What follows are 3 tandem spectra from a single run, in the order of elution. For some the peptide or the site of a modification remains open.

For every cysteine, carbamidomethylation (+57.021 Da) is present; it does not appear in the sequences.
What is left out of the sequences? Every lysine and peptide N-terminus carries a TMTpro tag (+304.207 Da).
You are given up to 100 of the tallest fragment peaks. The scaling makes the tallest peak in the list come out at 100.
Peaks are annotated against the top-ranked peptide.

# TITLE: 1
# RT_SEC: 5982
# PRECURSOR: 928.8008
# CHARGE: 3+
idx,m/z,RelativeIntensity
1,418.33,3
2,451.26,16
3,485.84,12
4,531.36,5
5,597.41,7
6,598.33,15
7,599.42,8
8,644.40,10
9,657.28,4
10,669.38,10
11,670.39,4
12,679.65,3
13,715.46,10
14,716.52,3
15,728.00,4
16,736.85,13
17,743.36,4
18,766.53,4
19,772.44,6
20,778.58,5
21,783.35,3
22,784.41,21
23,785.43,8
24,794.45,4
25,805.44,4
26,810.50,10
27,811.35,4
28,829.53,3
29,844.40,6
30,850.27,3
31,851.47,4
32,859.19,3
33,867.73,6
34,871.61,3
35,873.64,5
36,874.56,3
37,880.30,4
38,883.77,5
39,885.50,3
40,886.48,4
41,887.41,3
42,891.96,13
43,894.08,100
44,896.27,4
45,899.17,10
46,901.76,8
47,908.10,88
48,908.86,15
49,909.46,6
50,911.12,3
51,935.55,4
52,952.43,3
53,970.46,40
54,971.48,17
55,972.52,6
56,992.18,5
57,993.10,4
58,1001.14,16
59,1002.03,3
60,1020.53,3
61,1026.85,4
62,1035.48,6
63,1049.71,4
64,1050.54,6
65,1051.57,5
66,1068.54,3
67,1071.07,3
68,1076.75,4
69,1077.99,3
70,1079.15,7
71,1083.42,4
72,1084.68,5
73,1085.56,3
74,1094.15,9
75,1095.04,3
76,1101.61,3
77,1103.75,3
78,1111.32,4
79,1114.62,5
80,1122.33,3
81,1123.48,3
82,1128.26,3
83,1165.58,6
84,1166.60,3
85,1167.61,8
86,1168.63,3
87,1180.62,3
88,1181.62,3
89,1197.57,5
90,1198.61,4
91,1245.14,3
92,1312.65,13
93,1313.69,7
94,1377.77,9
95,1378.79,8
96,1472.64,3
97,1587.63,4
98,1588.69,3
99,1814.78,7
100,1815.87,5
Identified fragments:
451.26  y1 +K
598.33  y2 +M[Oxidation]
669.38  y3 +A
784.41  y4 +D
970.46  y5 +W
485.84  y5^2
1197.57  y7 +NI
1472.64  y9 +N[Deamidated]C
736.85  y9^2
810.50  y10^2 +F
1035.48  y14^2
1071.07  y15^2 +A
418.33  b1 +L
531.36  b2 +L
644.40  b3 +L
715.46  b4 +A
772.44  b5 +G
935.55  b6 +Y
1050.54  b7 +D
1165.58  b8 +D
1312.65  b9 +F
794.45  b11^2 +N[Deamidated]C
851.47  b12^2 +N
1814.78  b13 +I
908.10  b13^2
1001.14  b14^2 +W
1094.15  b16^2 +DA
1167.61  b17^2 +M[Oxidation]
952.43  y5-18
899.17  b13-18^2
670.39  y3 isotope
716.52  b4 isotope
785.43  y4 isotope
971.48  y5 isotope
1051.57  b7 isotope
1166.60  b8 isotope
1198.61  y7 isotope
1313.69  b9 isotope
1815.87  b13 isotope
Candidate: LLLAGYDDFN[Deamidated]CNIWDAM[Oxidation]K
P(correct): 80%
Lower-ranked matches: LLLAGYDDFNCN[Deamidated]IWDAM[Oxidation]K, probability 15%
These differ only in where the modification sits.
Species: Homo sapiens

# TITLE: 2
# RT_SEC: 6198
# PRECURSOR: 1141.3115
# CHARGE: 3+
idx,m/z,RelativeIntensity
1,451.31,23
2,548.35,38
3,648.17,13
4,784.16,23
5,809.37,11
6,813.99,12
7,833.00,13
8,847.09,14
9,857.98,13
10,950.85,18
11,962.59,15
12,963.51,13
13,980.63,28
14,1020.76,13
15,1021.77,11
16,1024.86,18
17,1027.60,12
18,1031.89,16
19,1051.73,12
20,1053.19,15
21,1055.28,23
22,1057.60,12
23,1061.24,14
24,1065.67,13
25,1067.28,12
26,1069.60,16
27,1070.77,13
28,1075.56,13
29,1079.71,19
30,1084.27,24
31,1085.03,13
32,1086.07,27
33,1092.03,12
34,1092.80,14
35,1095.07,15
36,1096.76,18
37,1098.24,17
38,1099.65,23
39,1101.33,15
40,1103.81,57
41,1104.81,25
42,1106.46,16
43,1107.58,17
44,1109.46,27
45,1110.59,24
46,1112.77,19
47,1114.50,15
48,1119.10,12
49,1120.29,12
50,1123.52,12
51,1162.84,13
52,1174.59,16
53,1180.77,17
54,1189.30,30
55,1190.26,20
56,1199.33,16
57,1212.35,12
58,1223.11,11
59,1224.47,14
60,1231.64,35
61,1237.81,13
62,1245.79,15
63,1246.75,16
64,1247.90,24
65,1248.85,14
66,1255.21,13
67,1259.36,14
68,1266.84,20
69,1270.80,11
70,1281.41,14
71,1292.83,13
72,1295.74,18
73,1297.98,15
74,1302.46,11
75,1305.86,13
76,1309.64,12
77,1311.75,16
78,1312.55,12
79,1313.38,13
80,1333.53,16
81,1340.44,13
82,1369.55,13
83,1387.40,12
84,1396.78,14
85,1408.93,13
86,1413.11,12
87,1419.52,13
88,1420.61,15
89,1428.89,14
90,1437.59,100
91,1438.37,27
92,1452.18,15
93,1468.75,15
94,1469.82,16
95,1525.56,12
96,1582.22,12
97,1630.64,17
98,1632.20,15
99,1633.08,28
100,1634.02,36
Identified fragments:
451.31  y1 +K
548.35  y2 +P
980.63  y3 +K
1079.71  y4 +V
1180.77  y5 +T
1408.93  y7 +DL
1387.40  y19^2
784.16  b11^2
1437.59  b20^2
Candidate: TLESNLFDDNIDIFADLTVKPK isolated at M+1
P(correct): 95%
Modifications: only the fixed ones | Formula: C137[13C]21H253N29[15N]6O47

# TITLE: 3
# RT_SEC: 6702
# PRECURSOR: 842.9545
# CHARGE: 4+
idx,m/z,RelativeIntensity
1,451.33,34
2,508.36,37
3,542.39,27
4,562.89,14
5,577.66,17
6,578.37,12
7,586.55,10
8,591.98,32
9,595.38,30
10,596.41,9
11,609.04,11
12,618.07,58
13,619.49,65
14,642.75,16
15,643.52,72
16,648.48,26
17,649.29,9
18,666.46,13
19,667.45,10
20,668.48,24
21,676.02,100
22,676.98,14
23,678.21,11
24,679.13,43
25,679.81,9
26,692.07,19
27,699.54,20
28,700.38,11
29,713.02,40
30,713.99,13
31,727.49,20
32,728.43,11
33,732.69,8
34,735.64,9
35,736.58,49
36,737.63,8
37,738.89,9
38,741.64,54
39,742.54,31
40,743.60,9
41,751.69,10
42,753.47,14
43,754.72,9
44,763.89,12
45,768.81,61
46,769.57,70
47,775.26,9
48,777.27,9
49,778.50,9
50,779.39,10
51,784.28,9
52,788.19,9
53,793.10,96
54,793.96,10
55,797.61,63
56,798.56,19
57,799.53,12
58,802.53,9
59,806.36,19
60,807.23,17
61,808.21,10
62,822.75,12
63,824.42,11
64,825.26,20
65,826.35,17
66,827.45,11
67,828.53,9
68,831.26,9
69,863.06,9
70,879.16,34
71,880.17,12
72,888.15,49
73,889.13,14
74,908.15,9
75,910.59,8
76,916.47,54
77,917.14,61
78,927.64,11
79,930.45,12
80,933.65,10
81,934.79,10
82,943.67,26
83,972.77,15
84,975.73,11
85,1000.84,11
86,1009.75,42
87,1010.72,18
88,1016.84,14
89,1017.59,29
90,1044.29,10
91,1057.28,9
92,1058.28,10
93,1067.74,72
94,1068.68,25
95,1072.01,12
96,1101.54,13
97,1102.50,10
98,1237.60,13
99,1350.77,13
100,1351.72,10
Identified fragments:
451.33  y1 +K
508.36  y2 +G
595.38  y3 +S
666.46  y4 +A
753.47  y5 +S
618.07  y10^2
888.15  y14^2
916.47  y15^2 +G
1009.75  y16^2 +W
769.57  b4
1237.60  b8
1350.77  b9 +L
879.16  b12^2 +WGY
943.67  b13^2 +E
1067.74  b15^2 +FT
596.41  y3 isotope
Candidate: TSYLPEEILWGYEFTPAISLSASGK isolated at M+1
P(correct): 99%
Modifications: only the fixed ones | Formula: C145[13C]14H241N29[15N]4O46 | Species: Homo sapiens

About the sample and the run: The material is from Homo sapiens. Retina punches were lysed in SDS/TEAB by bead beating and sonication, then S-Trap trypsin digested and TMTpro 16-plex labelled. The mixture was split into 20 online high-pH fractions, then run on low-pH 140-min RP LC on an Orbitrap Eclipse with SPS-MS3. Proteins were cut into peptides with trypsin. The measurements used Orbitrap Eclipse as the mass spectrometer and CID for fragmentation. Fragment masses are of low resolution, good to about 0.5 m/z.